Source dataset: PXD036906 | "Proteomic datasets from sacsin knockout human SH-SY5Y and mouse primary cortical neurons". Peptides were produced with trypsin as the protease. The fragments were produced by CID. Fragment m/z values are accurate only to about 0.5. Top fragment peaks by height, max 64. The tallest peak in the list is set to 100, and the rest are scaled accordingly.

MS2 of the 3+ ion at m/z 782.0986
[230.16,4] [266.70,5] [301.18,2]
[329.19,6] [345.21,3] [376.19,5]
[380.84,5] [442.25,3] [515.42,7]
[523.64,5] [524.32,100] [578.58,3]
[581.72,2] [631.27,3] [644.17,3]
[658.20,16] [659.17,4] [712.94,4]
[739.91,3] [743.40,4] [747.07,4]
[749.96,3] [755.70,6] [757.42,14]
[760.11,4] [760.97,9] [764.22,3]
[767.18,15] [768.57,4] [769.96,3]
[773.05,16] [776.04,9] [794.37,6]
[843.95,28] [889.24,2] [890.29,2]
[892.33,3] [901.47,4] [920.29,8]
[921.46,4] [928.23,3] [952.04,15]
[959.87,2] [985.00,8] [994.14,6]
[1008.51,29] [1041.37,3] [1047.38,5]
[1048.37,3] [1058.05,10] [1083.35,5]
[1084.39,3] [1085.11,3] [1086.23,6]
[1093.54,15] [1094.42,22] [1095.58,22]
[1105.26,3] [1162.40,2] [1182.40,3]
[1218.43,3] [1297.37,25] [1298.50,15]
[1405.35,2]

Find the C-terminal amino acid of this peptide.
Lysine, written K.

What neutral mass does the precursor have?
With 1.00728 as the proton mass, (m/z − 1.00728) × 3 = 2343.274 Da.

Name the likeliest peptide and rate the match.
* [+229.1629]-VITDVYYVDGTEVERK[+229.1629] (confidence 99%)

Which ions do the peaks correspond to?
y1 376.19
y2++ 266.70
y5 889.24
y7 1047.38
y7++ 524.32
y8 1162.40
y8++ 581.72
y9++ 631.27
y10++ 712.94
y11++ 794.37
y12++ 843.95
y13++ 901.47
y14++ 952.04
y15++ 1008.51
b1 329.19
b2 442.25
b4 658.20
b5 757.42
b6 920.29
b7 1083.35
b8 1182.40
b9 1297.37
b15++ 985.00
y3-NH3 644.17
a1 301.18
precursor-H2O+++ 776.04
b4 M+1 659.17
b6 M+1 921.46
y7 M+1 1048.37
b7 M+1 1084.39
b9 M+1 1298.50

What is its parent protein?
TP53-binding protein 1 (Tp53bp1, P70399), residues 1250 to 1265 (shared; other genes: 1).

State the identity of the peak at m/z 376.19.
m/z 376.19 is identified as y1, representing the last residue (K), charge 1+.

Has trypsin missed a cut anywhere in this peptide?
1 skipped, after R15.

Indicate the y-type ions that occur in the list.
y1, y2, y5, y7, y8, y9, y10, y11, y12, y13, y14 and y15.